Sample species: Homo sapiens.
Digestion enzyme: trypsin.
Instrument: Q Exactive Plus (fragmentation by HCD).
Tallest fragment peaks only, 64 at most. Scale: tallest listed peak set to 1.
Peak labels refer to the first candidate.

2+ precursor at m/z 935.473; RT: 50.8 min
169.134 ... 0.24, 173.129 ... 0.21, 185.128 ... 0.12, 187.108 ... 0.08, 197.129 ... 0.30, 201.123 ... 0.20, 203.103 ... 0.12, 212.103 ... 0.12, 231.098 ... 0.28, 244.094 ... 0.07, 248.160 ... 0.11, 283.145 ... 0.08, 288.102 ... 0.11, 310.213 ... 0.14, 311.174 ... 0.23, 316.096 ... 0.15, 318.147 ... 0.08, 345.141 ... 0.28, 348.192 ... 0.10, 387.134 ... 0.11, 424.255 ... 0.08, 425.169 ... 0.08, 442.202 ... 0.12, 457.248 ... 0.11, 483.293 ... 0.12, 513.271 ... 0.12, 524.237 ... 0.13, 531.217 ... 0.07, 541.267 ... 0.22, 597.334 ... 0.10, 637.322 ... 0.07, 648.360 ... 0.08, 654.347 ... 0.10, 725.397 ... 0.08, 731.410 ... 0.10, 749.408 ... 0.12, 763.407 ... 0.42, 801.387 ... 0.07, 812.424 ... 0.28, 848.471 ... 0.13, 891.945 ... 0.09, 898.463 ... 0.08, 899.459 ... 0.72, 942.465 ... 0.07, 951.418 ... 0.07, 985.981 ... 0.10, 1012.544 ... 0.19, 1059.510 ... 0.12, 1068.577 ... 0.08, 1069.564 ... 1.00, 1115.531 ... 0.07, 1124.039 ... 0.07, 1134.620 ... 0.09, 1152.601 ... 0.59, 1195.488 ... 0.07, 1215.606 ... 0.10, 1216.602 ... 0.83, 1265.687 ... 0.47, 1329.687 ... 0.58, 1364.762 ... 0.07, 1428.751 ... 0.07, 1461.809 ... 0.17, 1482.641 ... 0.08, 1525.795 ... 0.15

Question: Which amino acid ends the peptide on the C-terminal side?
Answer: The residue is arginine (R).

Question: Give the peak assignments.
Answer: {"185.13": "y(1)", "483.29": "y(4)", "597.33": "y(5)", "725.40": "y(6)", "812.42": "y(7)", "899.46": "y(8)", "1012.54": "y(9)", "1069.56": "y(10)", "1216.60": "y(11)", "1329.69": "y(12)", "1428.75": "y(13)", "1525.80": "y(14)", "763.41": "y(14)^2+", "231.10": "b(2)", "345.14": "b(3)", "541.27": "b(5)", "654.35": "b(6)", "801.39": "b(7)", "1152.60": "y(11)-64", "1265.69": "y(12)-64", "1364.76": "y(13)-64", "1461.81": "y(14)-64", "731.41": "y(14)-64^2+", "425.17": "b(4)-17", "524.24": "b(5)-17", "637.32": "b(6)-17", "203.10": "a(2)", "513.27": "a(5)", "169.13": "internal-PV-28", "173.13": "internal-LS-28", "197.13": "internal-PV", "201.12": "internal-LS", "212.10": "internal-NP", "244.09": "internal-EN", "310.21": "internal-PVI", "311.17": "internal-NPV", "318.15": "internal-IM[+15.9949]G", "424.26": "internal-NPVI", "457.25": "internal-PVIM[+15.9949]"}

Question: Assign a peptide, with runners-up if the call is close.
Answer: TENPVIM[+15.9949]GLSSQNGQLR[+10.0083] - 0.99

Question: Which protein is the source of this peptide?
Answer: Probable ATP-dependent RNA helicase DDX6 (DDX6, P26196), residues 6 to 22.

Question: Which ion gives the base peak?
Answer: Ion y(10) is the peak at m/z 1069.564: the last 10 residues (GLSSQNGQLR), charge 1+.

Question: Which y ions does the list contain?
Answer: y1, y4, y5, y6, y7, y8, y9, y10, y11, y12, y13 and y14.

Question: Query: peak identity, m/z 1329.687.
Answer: The ion y(12) gives the peak at m/z 1329.687; it corresponds to the last 12 residues (IMGLSSQNGQLR), charge 1+.